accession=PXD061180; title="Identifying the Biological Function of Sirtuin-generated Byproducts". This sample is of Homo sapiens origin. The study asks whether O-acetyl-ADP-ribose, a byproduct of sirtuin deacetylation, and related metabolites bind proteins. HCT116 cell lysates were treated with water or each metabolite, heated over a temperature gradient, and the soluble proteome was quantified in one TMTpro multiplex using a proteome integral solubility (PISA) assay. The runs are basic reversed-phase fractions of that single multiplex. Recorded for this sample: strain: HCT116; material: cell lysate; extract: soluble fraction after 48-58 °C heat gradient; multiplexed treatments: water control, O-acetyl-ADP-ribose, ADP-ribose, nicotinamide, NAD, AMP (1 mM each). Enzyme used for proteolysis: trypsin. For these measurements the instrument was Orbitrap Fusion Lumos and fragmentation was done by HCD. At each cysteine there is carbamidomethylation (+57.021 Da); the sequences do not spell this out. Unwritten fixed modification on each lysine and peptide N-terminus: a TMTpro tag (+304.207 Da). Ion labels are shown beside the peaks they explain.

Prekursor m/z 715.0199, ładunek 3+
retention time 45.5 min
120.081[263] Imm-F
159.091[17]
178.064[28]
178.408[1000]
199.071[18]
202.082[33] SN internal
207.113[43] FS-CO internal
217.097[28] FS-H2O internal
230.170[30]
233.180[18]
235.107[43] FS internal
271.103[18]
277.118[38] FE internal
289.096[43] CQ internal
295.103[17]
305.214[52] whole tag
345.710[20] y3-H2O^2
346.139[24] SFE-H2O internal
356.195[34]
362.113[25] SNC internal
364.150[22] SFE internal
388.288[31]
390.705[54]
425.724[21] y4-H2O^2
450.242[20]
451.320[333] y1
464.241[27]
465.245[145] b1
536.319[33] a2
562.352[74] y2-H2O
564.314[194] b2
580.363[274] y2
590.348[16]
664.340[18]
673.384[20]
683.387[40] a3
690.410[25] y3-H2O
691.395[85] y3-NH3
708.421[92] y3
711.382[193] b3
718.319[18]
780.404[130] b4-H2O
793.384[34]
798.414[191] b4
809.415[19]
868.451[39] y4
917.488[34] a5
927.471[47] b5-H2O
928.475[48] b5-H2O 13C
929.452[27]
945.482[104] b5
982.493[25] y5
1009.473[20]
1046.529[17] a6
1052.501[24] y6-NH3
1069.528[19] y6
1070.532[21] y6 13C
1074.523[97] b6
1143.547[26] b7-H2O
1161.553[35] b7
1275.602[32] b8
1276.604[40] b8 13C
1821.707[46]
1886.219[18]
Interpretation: CVFSFESNCQEK [almost certain, 99%]
Modified residues: only the fixed ones; Molecular formula: C80[13C]14H145N19[15N]4O29S2; Calculated mass: 2142.0371 Da; Precursor error: +0.4 ppm; Intensity explained: 66%; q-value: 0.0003; Protein match: Cytochrome P450 4F11 (CYP4F11, Q9HBI6)